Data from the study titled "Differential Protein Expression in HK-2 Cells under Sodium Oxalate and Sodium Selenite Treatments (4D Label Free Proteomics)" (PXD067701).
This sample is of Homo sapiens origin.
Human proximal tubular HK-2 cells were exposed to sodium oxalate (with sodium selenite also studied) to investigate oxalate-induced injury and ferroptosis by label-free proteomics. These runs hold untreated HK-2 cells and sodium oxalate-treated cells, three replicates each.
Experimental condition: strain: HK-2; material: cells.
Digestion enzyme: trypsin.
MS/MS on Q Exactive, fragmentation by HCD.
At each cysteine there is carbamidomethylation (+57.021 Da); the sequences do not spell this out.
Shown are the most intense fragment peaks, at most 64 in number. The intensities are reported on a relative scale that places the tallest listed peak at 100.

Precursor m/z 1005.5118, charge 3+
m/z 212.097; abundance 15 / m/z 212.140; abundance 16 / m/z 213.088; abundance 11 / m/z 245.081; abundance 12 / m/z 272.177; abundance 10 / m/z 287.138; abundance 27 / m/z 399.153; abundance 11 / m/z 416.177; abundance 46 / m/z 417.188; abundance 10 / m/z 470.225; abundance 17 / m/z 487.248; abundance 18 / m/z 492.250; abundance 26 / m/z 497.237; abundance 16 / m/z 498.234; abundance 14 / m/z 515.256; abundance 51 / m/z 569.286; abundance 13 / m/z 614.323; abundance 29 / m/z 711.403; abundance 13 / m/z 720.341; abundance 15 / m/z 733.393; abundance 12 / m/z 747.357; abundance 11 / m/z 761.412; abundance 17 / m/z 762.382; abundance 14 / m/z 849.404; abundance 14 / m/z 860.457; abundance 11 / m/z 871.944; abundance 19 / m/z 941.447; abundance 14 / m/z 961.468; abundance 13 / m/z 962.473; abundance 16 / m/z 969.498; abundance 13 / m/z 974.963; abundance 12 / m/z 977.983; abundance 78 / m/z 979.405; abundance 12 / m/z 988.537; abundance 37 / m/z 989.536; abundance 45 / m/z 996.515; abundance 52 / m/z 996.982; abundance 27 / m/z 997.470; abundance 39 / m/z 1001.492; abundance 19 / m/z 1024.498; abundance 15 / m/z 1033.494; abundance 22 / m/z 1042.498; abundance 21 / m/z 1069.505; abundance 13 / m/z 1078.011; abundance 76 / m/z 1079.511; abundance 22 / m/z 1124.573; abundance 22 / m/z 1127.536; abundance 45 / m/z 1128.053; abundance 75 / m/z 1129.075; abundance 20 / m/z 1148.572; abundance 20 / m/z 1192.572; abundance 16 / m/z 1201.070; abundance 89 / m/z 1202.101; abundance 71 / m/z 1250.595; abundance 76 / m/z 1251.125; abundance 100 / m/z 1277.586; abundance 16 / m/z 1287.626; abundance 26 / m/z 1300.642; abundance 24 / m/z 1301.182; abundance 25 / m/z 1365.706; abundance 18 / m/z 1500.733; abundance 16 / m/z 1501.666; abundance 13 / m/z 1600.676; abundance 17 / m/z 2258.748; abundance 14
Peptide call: TGQEVVFVAEPDNKNVYKFELDTSER
Confidence in the match: 99%
Mods: none
Precursor error: +15.5 ppm
Share of listed intensity explained: 42%
Protein match: Dolichyl-diphosphooligosaccharide--protein glycosyltransferase subunit 2 (RPN2, P04844)
Ion assignments:
| m/z | ion |
|---|---|
| 1201.070 | y20²⁺ |
| 977.983 | y16²⁺ |
| 1078.011 | y18²⁺ |
| 515.256 | b5 |
| 416.177 | b4 |
| 1127.536 | y19²⁺ |
| 614.323 | b6 |
| 287.138 | b3 |
| 492.250 | y4 |
| 1287.626 | y10 |
| 1124.573 | y9 |
| 1033.494 | y17-H2O²⁺ |
| 1042.498 | y17²⁺ |
| 1001.492 | b18-NH3²⁺ |
| 871.944 | y14²⁺ |
| 497.237 | b5-H2O |
| 1192.572 | y20-NH3²⁺ |
| 1500.733 | y12 |
| 720.341 | y6 |
| 849.404 | y7 |
| 1069.505 | y18-NH3²⁺ |
| 213.088 | int. PD |
| 860.457 | b8 |
| 399.153 | b4-NH3 |